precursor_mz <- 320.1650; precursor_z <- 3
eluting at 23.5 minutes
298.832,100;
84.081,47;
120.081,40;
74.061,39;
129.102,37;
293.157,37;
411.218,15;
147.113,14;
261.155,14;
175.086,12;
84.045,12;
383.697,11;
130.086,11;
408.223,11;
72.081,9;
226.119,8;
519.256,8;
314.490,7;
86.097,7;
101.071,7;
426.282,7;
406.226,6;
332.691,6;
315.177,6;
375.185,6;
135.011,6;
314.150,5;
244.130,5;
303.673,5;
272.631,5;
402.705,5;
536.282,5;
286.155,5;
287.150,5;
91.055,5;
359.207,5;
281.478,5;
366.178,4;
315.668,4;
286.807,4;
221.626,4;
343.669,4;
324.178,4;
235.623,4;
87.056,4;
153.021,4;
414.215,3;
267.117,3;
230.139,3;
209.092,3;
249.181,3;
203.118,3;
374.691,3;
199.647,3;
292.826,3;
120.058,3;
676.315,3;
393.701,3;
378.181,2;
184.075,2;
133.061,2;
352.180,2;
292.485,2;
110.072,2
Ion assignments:
* 147.113 = y1
* 74.061 = y1^2+
* 261.155 = y2
* 408.223 = y3
* 536.282 = y4
* 332.691 = y5^2+
* 406.226 = y6^2+
* 129.102 = y1-H2O
* 130.086 = y1-NH3
* 244.130 = y2-NH3
* 519.256 = y4-NH3
* 324.178 = y5-NH3^2+
* 359.207 = b3-CH4SO
* 267.117 = a2
* 298.832 = p-CH4SO^3+
* 314.490 = p-NH3^3+
* 84.045 = imm Q-NH3
* 84.081 = imm K-NH3
* 87.056 = imm N
* 101.071 = imm Q
* 120.081 = imm F
Top candidate: M(ox)FKQFNK
Est. probability: 99%
Chemical formula: C44H67N11O11S; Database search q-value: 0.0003; Species: Homo sapiens

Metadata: Sample origin: Homo sapiens. The study asks how the E3 ubiquitin ligase SMURF2 binds, ubiquitinates and regulates the transcriptional corepressor KAP1. FLAG-KAP1 was co-expressed in HEK293T cells with wild-type SMURF2, catalytically inactive SMURF2 (CG) or an empty MYC vector. FLAG-KAP1 complexes were immunoprecipitated and analysed by mass spectrometry to define the KAP1 interactome and its ubiquitination. Sample conditions: strain: HEK293T; material: cells; genotype: FLAG-KAP1 overexpression. The digestion used trypsin. MS/MS on Q Exactive, fragmentation by HCD.